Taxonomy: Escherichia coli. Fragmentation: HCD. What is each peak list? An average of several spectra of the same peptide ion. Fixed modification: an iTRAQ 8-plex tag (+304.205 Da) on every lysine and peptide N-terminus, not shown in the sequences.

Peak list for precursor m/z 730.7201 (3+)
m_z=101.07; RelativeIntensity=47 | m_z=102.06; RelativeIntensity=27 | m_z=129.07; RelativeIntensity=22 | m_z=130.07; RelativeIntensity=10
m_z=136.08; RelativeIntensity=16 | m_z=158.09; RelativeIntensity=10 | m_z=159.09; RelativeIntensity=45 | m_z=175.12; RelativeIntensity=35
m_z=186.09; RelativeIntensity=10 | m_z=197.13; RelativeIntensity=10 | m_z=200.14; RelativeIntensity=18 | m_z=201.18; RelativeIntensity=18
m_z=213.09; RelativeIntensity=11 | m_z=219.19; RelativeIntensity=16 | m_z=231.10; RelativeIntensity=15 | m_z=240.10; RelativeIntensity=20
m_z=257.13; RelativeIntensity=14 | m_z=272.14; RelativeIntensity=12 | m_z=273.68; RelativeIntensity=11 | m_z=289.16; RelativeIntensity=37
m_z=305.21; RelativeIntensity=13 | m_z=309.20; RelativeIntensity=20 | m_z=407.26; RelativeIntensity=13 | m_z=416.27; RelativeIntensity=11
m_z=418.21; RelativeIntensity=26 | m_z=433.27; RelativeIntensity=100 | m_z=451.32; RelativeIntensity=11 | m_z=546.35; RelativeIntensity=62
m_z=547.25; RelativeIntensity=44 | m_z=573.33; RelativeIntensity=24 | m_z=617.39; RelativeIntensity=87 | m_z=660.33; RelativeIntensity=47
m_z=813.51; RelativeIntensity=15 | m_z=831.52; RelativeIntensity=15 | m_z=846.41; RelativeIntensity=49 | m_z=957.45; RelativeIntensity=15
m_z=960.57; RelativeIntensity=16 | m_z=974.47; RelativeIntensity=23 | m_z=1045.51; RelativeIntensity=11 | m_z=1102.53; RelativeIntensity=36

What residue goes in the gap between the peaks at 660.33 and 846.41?
The gap equals 186.08 and corresponds to tryptophan (W), which has a residue mass of 186.08.

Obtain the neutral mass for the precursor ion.
That works out to 2189.138 Da: (m/z − 1.00728) × 3.

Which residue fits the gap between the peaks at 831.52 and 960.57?
Spacing 129.05 -> glutamate (E), residue mass 129.04.

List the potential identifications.
QIALTEQGAQWLEENR
Assignment confidence: near certain, 99%

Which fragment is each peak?
imm Q	101.07
imm E	102.06
int(GA)	129.07
y1-NH3	158.09
imm W	159.09
y1	175.12
int(QG)	186.09
int(TE-H2O)	213.09
int(TE)	231.10
int(QGA)	257.13
y2-NH3	272.14
y2	289.16
intact tag	305.21
y3	418.21
b1	433.27
b2	546.35
y4	547.25
b3	617.39
y5	660.33
b5-H2O	813.51
b5	831.52
y6	846.41
y7-NH3	957.45
b6	960.57
y7	974.47
y8	1045.51
y9	1102.53

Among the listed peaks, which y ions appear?
y1, y2, y3, y4, y5, y6, y7, y8 and y9.

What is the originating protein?
Transcriptional regulator YqjI (yqjI, P64588), residues 124 to 139.

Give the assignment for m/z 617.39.
Identity of m/z 617.39: b3 - the first 3 residues (QIA), charge 1+.

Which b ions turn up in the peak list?
b1, b2, b3, b5 and b6.